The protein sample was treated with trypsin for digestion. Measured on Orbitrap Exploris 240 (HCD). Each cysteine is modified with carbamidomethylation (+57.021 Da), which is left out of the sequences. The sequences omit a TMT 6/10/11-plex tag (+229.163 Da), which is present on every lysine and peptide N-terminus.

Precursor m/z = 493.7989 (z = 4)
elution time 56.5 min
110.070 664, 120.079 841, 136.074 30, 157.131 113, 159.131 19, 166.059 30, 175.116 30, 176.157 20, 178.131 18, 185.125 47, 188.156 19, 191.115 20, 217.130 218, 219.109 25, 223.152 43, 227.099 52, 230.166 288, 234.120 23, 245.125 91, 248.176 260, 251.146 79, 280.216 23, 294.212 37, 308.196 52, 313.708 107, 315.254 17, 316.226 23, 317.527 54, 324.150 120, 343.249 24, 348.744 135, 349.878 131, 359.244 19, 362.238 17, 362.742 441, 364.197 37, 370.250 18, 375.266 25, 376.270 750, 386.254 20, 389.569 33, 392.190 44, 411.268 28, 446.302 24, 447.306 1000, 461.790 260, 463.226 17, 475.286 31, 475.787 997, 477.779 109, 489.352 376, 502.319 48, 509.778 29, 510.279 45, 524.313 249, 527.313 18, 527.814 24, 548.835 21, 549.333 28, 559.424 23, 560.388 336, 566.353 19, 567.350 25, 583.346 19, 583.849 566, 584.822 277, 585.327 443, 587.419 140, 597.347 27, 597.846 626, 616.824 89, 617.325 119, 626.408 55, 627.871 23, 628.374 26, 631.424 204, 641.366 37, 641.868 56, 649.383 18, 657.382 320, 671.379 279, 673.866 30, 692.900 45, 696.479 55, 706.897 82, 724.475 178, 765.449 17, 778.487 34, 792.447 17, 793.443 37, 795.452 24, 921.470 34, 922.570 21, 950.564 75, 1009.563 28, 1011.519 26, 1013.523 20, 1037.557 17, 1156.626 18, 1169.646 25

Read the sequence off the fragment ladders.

A precursor at m/z 493.7989 with charge 4+ means a neutral mass of 1971.166 Da.

The y ions, taken from the C-terminus, build up from water plus a proton (19.018):
y1 376.270: +357.252 = K(+229.16)
y2 447.306: +71.036 = A
y3 560.388: +113.082 = L/I
y4 631.424: +71.036 = A
y5 778.487: +147.063 = F
Last y ion to whole peptide (MH+): 1193.69 = an open gap

b series (read from the N-terminus; start 1.007, a proton):
b1 587.419: +586.412 = K(+229.16) with the terminal +229.16
b2 724.475: +137.056 = H
b4 950.564: +226.089 = a mass that would fit E + P

Across the two ladders, b 950.564 to the complement of y 778.487: 244.13 = a mass that would fit F + P, or L/I + M

That gives KH[gap 226.089][gap 244.13]FALAK; these steps do not settle the rest. L = Leu or Ile.

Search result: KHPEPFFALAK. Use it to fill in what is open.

- PE: calculated 226.095, observed 226.089
- PF: calculated 244.121, observed 244.13
Whole peptide: calculated 1971.191 Da, measured 1971.166.

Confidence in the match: very strong
Matched peaks: 110.070 imm(H), 120.079 imm(F), 157.131 internal-AL-CO, 185.125 internal-AL, 191.115 internal-FA-CO, 217.130 internal-PF-CO, 219.109 internal-FA, 227.099 internal-PE, 230.166 whole tag, 245.125 internal-PF, 294.212 b1++, 317.527 b4+++, 324.150 internal-PEP, 349.878 b5+++, 359.244 y1-NH3+, 362.742 b2++, 376.270 y1+, 392.190 internal-PFF, 411.268 b3++, 447.306 y2+, 463.226 internal-PFFA, 475.787 b4++, 524.313 b5++, 559.424 a1+, 560.388 y3+, 587.419 b1+, 597.846 b6++, 631.424 y4+, 671.379 b7++, 696.479 a2+, 706.897 b8++, 724.475 b2+, 778.487 y5+, 922.570 a4+, 950.564 b4+